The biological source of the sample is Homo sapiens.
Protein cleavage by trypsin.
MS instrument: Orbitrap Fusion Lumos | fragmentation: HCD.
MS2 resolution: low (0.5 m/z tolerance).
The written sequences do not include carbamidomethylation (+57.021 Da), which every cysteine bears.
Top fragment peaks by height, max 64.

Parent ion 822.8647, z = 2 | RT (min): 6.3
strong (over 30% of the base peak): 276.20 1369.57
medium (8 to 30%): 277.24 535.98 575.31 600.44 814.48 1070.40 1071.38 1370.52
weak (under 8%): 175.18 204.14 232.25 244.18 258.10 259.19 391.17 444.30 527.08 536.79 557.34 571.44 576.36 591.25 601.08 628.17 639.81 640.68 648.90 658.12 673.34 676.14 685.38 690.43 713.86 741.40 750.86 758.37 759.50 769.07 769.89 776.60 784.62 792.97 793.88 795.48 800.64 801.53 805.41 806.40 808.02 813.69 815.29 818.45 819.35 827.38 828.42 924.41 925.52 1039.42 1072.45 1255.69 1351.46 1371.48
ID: SGGEDESRHDALDTR
Probability correct: 99%
PTMs: none
Precursor mass error: +0.8 ppm
Matched intensity: 64%
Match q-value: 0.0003
Species: Homo sapiens
Neutral mass: 1643.715 Da
What each peak is: 175.18 = y1, 259.19 = y2-NH3, 276.20 = y2, 391.17 = y3, 535.98 = y9++ or b10++, 575.31 = y5, 576.36 = y5 iso1, 600.44 = y10++, 648.90 = y11-H2O++, 673.34 = y6-NH3, 685.38 = b13++, 690.43 = y6, 818.45 = b8, 819.35 = b8 iso1, 827.38 = y7, 828.42 = y7 iso1, 1070.40 = b10, 1071.38 = b10 iso1, 1369.57 = b13, 1370.52 = b13 iso1